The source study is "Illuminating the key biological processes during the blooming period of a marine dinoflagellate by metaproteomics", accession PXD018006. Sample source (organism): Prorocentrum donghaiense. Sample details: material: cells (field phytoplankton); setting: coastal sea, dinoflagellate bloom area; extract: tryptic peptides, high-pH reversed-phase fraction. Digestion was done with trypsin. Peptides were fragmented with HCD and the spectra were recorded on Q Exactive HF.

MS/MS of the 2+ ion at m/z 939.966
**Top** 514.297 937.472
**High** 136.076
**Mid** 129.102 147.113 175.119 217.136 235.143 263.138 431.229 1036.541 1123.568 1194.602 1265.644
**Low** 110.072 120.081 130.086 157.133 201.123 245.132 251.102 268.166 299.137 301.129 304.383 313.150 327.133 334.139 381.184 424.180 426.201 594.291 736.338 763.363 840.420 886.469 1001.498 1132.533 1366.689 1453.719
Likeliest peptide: VYYSTSAAVPGGPDPLER
Estimated confidence: 0.98
Other contenders: none close
Mods: none
Bond coverage: 9 of 17
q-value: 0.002
Observed mass: 1877.917 Da
Residues whose order the peaks leave open: V1-Y2, S6-A8, G11-D14, P15-E17
Fragment annotation: 175.12 y1; 514.30 y4; 840.42 y8; 937.47 y9; 1036.54 y10; 1265.64 y13; 1366.69 y14; 1453.72 y15; 263.14 b2; 426.20 b3; 235.14 a2; 251.10 internal YS; 268.17 internal AVP; 299.14 internal YY-28; 327.13 internal YY; 424.18 internal PGGPD; 136.08 immonium Y